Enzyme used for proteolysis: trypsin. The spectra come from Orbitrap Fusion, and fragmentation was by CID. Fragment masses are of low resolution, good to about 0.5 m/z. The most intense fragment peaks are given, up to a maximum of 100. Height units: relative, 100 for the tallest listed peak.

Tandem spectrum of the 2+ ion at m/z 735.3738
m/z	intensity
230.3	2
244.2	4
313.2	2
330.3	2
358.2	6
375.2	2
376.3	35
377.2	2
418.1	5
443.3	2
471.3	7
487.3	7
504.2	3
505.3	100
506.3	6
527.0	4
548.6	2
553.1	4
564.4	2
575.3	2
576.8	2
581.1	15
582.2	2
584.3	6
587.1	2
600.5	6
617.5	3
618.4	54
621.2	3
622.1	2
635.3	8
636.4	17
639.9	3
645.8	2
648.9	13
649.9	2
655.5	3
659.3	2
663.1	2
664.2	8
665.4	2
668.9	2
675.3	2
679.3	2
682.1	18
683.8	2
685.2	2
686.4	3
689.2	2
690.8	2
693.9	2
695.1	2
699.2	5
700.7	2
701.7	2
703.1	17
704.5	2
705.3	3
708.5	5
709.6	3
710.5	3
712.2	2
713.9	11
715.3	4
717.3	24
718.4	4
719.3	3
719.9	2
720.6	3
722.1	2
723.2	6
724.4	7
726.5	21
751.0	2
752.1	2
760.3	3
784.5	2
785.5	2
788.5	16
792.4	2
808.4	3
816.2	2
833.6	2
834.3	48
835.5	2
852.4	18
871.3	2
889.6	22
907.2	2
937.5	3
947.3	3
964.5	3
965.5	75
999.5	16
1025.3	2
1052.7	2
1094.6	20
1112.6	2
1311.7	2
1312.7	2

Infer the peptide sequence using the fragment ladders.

The precursor ion (m/z 735.3738, charge 2+) has a neutral mass of 1468.733 Da.

y series, read from the C-terminus, beginning at water plus a proton (19.018):
y1 376.3: +357.3 = K(+229.16)
y2 505.3: +129.0 = E
y3 618.4: +113.1 = L/I
y 788.5: +170.1 = possibly A + V, or G + L/I
y 889.6: +101.1 = T
Final y -> MH+: 580.1 = an unassigned stretch

b ions, from the N-terminus, starting at a proton (1.007):
b 418.1: +417.1 = an unassigned stretch
b 581.1: +163.0 = Y
b 682.1: +101.0 = T
b 852.4: +170.3 = possibly A + V, or G + L/I
b 965.5: +113.1 = L/I
b 1094.6: +129.1 = E
(MH+ - H2O) less the final b ion: 357.1 = K(+229.16)

Result: [417.1 Da]YT[170.3 Da]LEK(+229.16), incomplete where a mass is shown. I and L are not distinguished.

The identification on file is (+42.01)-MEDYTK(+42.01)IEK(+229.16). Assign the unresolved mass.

417.1: (+42.01)-MED, 417.121 by calculation
170.3: K(+42.01), 170.106 by calculation
The whole peptide comes to 1468.732 Da, against 1468.733 measured.

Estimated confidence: 99%
Labelled peaks:
  505.3 y2
  965.5 b7
  618.4 y3
  834.3 b6-H2O
  376.3 y1
  889.6 y5
  726.5 parent-H2O 2+
  1094.6 b8
  852.4 b6
  682.1 b5
  788.5 y4
  581.1 b4
  648.9 y8 2+
  664.2 b5-H2O
  487.3 y2-H2O
  506.3 y2 iso1
  358.2 y1-H2O
  600.5 y3-H2O
  418.1 b3
  527.0 y6 2+
  947.3 b7-H2O
  937.5 a7
  835.5 b6-H2O iso1
  665.4 b5-H2O iso1
  377.2 y1 iso1
  582.2 b4 iso1